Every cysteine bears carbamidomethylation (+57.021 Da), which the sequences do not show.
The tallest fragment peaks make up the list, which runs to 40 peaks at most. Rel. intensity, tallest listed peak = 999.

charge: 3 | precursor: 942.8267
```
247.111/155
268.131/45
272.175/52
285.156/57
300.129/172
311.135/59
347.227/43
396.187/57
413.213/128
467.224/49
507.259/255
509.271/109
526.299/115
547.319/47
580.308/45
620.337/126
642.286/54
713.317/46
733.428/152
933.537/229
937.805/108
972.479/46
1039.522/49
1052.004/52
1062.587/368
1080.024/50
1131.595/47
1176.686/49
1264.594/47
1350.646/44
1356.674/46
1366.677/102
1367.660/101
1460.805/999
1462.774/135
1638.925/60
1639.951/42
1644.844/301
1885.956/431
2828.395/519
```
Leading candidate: NGQLLAQGQEQAQPSTLESLLLCTVK
Match confidence: fairly confident
Modified residues: only the fixed ones | Monoisotopic mass: 2825.4593 Da | Explained intensity: 53% | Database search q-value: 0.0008 | From protein: Uncharacterized protein (NEMVEDRAFT_v1g204606, A7RZU7) | Protein positions: 363-388 | Precursor neutral mass: 2825.458 Da
Fragment annotation:
ion	m/z
y13	1460.81
y9	1062.59
y4	507.26
y8	933.54
b3	300.13
y6	733.43
b4	413.21
y5	620.34
b5	526.30
b5-NH3	509.27
b13	1366.68
b4-NH3	396.19
b10	1039.52
b6-NH3	580.31
y3	347.23

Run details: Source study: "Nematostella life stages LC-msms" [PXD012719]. The sample material stems from Nematostella vectensis. Proteolysis: trypsin. The instrument was Q Exactive. Peaks come from MaxQuant's processed lists, in which most multiply charged fragments are given as 1+.